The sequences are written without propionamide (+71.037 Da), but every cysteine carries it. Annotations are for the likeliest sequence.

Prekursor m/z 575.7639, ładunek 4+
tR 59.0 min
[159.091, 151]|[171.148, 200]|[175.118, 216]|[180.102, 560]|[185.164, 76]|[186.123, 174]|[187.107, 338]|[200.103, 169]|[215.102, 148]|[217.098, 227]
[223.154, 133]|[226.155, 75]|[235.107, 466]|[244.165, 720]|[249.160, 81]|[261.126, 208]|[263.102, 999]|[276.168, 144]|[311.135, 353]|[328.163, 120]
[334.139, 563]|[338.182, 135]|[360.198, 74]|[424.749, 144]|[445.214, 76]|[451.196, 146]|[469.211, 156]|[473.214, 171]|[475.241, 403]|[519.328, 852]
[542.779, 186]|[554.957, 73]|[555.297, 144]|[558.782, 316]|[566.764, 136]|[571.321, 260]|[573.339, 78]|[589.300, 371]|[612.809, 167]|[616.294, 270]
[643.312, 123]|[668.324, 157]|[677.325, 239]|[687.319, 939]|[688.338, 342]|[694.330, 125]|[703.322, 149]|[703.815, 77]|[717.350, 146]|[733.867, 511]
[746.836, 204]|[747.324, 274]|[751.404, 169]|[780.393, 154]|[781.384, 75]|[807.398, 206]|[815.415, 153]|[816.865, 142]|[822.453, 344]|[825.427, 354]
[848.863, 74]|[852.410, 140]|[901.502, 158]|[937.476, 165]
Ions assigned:
687.319  y5
475.241  y3
311.135  b3-17
558.782  y9^2
616.294  y10^2
175.118  y1
746.836  y12^2
473.214  b4-18
200.103  b2
469.211  y11^3
815.415  y6
703.322  y11^2
816.865  y14-64^2
338.182  y2
643.312  b6-18
328.163  b3
848.863  y14^2
Best hit: QAQYLGM[+15.9949]SCDGPFKPDHYR
Posterior probability: 99%
Modified residues: oxidation on M7 | Molecular formula: C100H146N28O31S2 | Matched intensity: 26% | Bonds covered: 12 of 18 | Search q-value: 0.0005 | From protein: Adenosylhomocysteinase (AHCY, P23526) | Position in protein: 413-431 | Taxon: Homo sapiens | Order not fixed by the main ion series: Q1-A2, Y4-L5, G6-M7, G11-F13, P15-D16

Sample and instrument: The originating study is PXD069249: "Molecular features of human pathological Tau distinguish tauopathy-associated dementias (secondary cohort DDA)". The sample is from Homo sapiens. Sample conditions: material: brain tissue, Brodmann area 39; extract: sarkosyl-insoluble fraction; clinical group: progressive supranuclear palsy. Protease used: trypsin. Spectra from Q Exactive HF, fragmentation method HCD.